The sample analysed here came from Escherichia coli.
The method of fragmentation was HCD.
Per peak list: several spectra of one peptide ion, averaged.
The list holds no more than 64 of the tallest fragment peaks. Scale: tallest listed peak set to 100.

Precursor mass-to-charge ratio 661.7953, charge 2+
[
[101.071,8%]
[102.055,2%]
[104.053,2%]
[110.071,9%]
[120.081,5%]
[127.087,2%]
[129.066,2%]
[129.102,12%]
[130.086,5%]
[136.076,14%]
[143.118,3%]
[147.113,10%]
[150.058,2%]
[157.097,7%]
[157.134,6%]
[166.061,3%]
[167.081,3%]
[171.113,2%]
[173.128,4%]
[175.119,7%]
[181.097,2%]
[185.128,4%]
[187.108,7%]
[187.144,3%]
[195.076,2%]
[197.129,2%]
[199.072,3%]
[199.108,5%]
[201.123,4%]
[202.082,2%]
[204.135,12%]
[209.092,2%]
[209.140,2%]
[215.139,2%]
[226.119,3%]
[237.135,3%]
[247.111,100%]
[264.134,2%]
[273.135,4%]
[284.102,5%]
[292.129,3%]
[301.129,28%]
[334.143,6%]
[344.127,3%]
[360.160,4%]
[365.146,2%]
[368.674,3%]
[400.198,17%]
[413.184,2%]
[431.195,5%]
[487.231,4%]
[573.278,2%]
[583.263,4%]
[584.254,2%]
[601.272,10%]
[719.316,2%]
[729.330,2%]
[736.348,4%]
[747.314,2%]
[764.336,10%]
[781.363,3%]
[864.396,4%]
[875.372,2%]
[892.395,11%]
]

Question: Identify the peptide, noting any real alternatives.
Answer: YHVSNYQPSPM
Conf.: almost certain
Other possibilities: n/a

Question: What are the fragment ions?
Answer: y1 (150.058) | y2 (247.111) | y3 (334.143) | y4 (431.195) | b2 (301.129) | b3 (400.198) | b4 (487.231) | b5 (601.272) | b6 (764.336) | b7 (892.395) | y4-18 (413.184) | b5-18 (583.263) | b6-17 (747.314) | b7-17 (875.372) | a2 (273.135) | a5 (573.278) | a6 (736.348) | a7 (864.396) | int(VS) (187.108) | int(SN) (202.082) | int(HV-28) (209.140) | int(QP) (226.119) | int(HV) (237.135) | int(YQ-28) (264.134) | int(YQ) (292.129) | int(SNY) (365.146) | Q immonium (101.071) | M immonium (104.053) | H immonium (110.071) | Y immonium (136.076)

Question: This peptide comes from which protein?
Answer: Uncharacterized protein YggE (yggE, P0ADS6), residues 188 to 198.

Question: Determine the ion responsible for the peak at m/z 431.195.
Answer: The ion at m/z 431.195 is y4, corresponding to the last 4 residues (PSPM), charge 1+.